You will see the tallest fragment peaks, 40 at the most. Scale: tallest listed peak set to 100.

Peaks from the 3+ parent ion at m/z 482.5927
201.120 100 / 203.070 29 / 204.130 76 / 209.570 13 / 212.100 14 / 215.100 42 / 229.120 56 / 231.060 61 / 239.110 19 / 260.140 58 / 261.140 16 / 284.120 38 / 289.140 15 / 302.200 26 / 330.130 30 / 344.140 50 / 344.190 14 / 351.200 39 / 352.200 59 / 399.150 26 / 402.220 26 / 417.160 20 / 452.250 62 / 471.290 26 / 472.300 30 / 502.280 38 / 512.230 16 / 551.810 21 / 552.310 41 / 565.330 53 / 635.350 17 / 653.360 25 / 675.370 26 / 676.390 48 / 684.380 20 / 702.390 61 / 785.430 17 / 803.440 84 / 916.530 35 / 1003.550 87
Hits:
1) LDDVSLTHLTFGK | 99%
Modifications: none; Chemical formula: C65H104N16O21; Mass error: +0.1 ppm; Measured neutral mass: 1444.756 Da; Specificity: one end was not made by the enzyme
Annotation: 201.120 a2; 204.130 y2; 215.100 internal DV; 229.120 b2; 231.060 internal DD; 330.130 internal DDV; 344.140 b3; 351.200 y3; 402.220 y7 2+; 417.160 internal DDVS; 452.250 y4; 502.280 y9 2+; 512.230 b5-H2O; 551.810 y10 2+; 565.330 y5; 684.380 y6-H2O; 702.390 y6; 785.430 y7-H2O; 803.440 y7; 916.530 y8; 1003.550 y9

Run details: The sample was taken from Rattus norvegicus. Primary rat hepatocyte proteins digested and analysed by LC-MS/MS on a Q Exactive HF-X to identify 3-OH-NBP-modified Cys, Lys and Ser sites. The enzyme used for digestion was trypsin. Recorded on Q Exactive HF-X.